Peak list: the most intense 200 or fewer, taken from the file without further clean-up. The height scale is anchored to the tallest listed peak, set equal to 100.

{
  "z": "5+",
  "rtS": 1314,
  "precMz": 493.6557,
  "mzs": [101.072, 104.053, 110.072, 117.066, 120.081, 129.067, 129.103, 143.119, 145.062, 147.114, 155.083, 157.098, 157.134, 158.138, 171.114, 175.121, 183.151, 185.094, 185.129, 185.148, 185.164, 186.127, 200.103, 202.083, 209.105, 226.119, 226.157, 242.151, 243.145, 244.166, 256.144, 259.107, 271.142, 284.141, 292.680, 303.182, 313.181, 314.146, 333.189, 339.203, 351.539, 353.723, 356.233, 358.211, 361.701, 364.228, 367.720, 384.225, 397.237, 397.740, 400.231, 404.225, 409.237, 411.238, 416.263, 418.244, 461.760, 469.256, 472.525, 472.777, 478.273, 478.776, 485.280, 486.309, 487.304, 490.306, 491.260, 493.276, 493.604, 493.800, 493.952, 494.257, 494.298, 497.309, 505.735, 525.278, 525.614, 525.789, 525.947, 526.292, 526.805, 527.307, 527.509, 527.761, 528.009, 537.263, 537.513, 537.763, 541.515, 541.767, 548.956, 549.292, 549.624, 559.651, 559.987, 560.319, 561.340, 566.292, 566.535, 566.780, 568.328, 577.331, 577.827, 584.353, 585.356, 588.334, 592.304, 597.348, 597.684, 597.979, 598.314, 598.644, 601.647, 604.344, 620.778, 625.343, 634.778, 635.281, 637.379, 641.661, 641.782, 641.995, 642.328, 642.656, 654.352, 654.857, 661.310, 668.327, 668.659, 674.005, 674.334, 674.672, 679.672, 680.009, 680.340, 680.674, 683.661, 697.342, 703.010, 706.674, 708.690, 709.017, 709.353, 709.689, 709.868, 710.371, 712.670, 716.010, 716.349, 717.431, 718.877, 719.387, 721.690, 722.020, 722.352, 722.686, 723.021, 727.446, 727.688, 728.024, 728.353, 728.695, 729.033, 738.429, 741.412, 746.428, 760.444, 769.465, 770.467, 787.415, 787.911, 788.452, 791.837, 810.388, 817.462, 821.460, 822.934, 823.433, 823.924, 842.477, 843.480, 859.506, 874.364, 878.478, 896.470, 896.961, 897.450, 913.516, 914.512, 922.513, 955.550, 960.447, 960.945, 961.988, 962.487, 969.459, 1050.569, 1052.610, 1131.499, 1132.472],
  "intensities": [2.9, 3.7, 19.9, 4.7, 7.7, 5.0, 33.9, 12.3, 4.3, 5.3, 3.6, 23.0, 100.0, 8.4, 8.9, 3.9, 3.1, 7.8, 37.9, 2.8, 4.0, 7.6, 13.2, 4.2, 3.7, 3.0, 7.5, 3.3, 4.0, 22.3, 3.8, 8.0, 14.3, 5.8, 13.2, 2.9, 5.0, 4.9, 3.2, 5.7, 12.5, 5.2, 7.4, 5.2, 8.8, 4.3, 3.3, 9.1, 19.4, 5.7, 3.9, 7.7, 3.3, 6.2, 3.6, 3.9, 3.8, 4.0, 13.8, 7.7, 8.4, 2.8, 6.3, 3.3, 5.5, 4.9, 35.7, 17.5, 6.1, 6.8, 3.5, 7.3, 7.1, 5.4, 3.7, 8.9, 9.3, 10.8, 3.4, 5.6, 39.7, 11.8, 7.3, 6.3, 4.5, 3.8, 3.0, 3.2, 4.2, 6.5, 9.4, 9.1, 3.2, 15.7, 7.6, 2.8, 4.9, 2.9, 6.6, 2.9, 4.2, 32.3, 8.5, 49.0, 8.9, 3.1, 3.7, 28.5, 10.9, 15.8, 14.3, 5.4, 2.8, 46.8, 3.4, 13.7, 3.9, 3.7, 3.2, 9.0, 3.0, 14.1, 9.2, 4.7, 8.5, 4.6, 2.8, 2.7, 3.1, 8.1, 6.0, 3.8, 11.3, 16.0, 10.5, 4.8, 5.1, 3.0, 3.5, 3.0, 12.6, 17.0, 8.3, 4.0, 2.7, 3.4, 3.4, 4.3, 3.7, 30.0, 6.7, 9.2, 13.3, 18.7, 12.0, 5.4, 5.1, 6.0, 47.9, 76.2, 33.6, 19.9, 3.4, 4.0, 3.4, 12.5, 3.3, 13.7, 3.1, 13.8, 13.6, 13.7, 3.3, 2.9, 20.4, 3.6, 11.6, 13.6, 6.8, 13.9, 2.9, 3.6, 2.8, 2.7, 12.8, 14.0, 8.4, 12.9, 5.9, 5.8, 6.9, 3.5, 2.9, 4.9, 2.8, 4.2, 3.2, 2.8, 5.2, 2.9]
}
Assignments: [(157.134, "a2"), (728.024, "y21+++ iso1"), (727.688, "y21+++"), (185.129, "b2"), (129.103, "y1-H2O"), (728.353, "y21+++ iso2"), (244.166, "y2"), (110.072, "Imm-H"), (680.009, "y19+++ iso1"), (597.979, "y17+++"), (598.314, "y17+++ iso1"), (641.995, "y18+++ iso1"), (842.477, "y8"), (787.415, "y15++"), (787.911, "y15++ iso1"), (823.433, "y16++ iso1"), (913.516, "y9"), (896.470, "y17++"), (708.690, "y20+++"), (822.934, "y16++"), (679.672, "y19+++"), (525.789, "y10++"), (680.340, "y19+++ iso2"), (548.956, "y16+++"), (525.614, "y15+++ iso1"), (642.328, "y18+++ iso2"), (549.292, "y16+++ iso1"), (641.661, "y18+++"), (525.278, "y15+++"), (654.352, "y13++"), (158.138, "a2 iso1"), (259.107, "int GSN"), (120.081, "Imm-F"), (226.157, "y2-H2O"), (356.233, "int LKN"), (718.877, "y14++"), (727.446, "y7"), (914.512, "y9 iso1"), (526.292, "y10++ iso1"), (598.644, "y17+++ iso2"), (147.114, "y1"), (358.211, "y3"), (961.988, "y18++"), (680.674, "y19+++ iso3"), (654.857, "y13++ iso1"), (364.228, "y7++"), (104.053, "Imm-M"), (703.010, "b21+++"), (710.371, "y14-NH3++"), (525.947, "y15+++ iso2"), (242.151, "int GAL"), (486.309, "y4"), (549.624, "y16+++ iso2"), (1050.569, "y10"), (843.480, "y8 iso1"), (962.487, "y18++ iso1"), (709.868, "y14-H2O++")]
What it could be:
1. AIVGSNMFAHESGIHADGALKNPK (prob. 0.99)
PTMs: none | Chemical formula: C107H170N32O33S | Precursor mass error: +3.7 ppm | Matched intensity: 40% | Backbone bonds with an ion: 18 of 23 | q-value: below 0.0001
Likely interfering peptide: GAAALLSAASR (2+, m/z 494.28): b2 129.067, y1 175.121, b3 200.103, b4 271.142, y3 333.189, b5 384.225, y4 404.225, y5 491.260, b6 497.309, y6 604.344, y7 717.431, y9 859.506

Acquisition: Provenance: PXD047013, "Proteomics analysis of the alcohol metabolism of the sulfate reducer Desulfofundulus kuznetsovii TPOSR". The sample is from Desulfofundulus sp. TPOSR. Conditions of this sample: strain: TPOSR (DSM 110707); genome: GCF_011393055.1; material: cells; treatment: lactate (20 mM) as electron donor; time: mid-exponential phase. The peptides result from digestion with trypsin. Spectra from Orbitrap Exploris 480, fragmentation method HCD.